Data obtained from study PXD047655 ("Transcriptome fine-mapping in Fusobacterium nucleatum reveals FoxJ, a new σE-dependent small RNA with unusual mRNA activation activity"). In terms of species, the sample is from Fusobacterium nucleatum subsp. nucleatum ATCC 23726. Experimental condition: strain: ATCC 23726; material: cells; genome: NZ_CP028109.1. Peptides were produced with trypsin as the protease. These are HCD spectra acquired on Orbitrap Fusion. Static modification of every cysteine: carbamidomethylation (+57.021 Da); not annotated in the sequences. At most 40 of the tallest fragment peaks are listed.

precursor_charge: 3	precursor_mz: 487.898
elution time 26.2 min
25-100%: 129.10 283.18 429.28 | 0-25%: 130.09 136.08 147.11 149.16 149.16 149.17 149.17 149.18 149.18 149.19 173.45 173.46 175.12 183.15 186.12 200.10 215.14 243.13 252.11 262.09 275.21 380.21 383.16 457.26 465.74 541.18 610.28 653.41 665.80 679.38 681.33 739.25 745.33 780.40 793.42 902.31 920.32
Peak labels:
147.11 y1
275.21 y2
429.28 y4
679.38 y6
793.42 y7
465.74 y8²⁺
610.28 y10²⁺
243.13 b2
129.10 y1-H2O
130.09 y1-NH3
665.80 y11-H2O²⁺
215.14 a2
283.18 int(PGK)
541.18 int(CEHN)
136.08 imm Y
Call: IECEHNSYPGKK
Probability correct: 99%
PTMs: only the fixed ones
Formula: C62H96N18O21S
Calculated mass: 1460.6718 Da
Cleavages seen: 7 of 11
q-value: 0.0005
Source protein: ATP--cob(I)alamin adenosyltransferase (HMPREF0397_1337, D5RDQ2)
Position in protein: 922-933
Organism: Fusobacterium nucleatum
Observed mass: 1460.672 Da
Stretches of unproven order: I1-E2, C3-E4, S7-Y8, P9-G10